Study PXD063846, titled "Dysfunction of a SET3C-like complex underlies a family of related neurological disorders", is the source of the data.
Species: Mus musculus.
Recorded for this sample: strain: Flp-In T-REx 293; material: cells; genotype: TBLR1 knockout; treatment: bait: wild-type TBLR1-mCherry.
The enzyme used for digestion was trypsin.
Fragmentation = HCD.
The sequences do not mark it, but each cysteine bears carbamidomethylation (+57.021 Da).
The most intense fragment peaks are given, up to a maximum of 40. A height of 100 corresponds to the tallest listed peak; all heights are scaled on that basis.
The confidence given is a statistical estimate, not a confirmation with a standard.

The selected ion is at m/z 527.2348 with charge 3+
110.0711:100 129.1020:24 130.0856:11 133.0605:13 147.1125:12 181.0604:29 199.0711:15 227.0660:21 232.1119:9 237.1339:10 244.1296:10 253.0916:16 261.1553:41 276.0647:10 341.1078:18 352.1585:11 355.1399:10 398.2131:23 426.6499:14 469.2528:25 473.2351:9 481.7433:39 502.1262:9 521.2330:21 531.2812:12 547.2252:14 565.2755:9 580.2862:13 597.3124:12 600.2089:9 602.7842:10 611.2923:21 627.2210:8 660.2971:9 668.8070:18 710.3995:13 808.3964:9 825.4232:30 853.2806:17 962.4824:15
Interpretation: QDN(deam)CVHDLQAHNK, secure, 98%
PTMs: deamidation on N3
Formula: C63H98N22O24S
Monoisotopic mass: 1578.6845 Da
Bond coverage: 11 of 12
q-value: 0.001
Species: Mus musculus
Observed mass: 1578.683 Da
Fragment annotation:
110.0711 100 immonium H
129.1020 24 y1-H2O
130.0856 11 y1-NH3
133.0605 13 unknown
147.1125 12 y1
181.0604 29 unknown
199.0711 15 unknown
227.0660 21 b2-NH3
232.1119 9 unknown
237.1339 10 internal VH
244.1296 10 y2-NH3
253.0916 16 internal HD
261.1553 41 y2
276.0647 10 internal N(deam)C
341.1078 18 b3-H2O
352.1585 11 unknown
355.1399 10 unknown
398.2131 23 y3
426.6499 14 b7-H2O^2+
469.2528 25 y4
473.2351 9 y8-NH3^2+
481.7433 39 y8^2+
502.1262 9 b4-NH3
521.2330 21 p-H2O^3+
531.2812 12 y9^2+
547.2252 14 b9-H2O^2+
565.2755 9 unknown
580.2862 13 y5-NH3
597.3124 12 y5
600.2089 9 b5-H2O
602.7842 10 y10-NH3^2+
611.2923 21 y10^2+
627.2210 8 unknown
660.2971 9 y11-NH3^2+
668.8070 18 y11^2+
710.3995 13 y6
808.3964 9 y7-NH3
825.4232 30 y7
853.2806 17 b7-NH3
962.4824 15 y8